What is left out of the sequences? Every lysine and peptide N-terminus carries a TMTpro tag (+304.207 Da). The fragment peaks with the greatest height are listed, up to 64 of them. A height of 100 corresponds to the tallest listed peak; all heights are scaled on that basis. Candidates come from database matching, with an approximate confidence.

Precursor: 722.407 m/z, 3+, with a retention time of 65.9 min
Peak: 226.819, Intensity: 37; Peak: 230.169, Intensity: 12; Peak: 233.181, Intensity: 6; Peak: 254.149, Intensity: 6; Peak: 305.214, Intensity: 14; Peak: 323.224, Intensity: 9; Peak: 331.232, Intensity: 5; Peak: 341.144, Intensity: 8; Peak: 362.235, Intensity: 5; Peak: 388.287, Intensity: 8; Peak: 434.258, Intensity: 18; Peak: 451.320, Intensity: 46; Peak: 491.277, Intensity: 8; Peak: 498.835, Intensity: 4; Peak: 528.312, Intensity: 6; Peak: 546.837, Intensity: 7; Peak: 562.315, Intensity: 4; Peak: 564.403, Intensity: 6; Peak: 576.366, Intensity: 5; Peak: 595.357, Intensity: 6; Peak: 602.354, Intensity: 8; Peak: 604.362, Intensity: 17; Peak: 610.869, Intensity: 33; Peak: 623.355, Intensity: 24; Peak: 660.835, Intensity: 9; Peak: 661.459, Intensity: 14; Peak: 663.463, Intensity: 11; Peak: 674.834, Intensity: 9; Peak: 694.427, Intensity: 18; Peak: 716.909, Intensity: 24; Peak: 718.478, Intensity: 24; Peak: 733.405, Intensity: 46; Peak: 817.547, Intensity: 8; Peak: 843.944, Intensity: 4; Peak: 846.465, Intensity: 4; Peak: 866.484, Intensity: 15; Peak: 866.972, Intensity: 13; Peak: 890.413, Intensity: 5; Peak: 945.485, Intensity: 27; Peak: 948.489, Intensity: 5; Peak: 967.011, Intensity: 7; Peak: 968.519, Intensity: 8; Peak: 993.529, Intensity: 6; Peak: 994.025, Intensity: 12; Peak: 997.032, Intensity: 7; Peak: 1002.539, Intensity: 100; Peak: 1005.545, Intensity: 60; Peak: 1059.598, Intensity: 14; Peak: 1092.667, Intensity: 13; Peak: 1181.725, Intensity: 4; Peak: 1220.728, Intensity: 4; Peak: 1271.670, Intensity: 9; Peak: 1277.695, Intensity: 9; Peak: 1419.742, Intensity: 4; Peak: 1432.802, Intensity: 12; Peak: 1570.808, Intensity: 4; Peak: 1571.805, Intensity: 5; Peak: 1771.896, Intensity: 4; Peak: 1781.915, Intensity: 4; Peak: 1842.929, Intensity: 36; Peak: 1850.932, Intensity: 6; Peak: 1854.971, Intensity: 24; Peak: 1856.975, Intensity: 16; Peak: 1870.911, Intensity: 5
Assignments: nothing assigned
Candidates, best first: no peptide assigned

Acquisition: The proteins had been digested by trypsin. Source instrument: Orbitrap Fusion Lumos.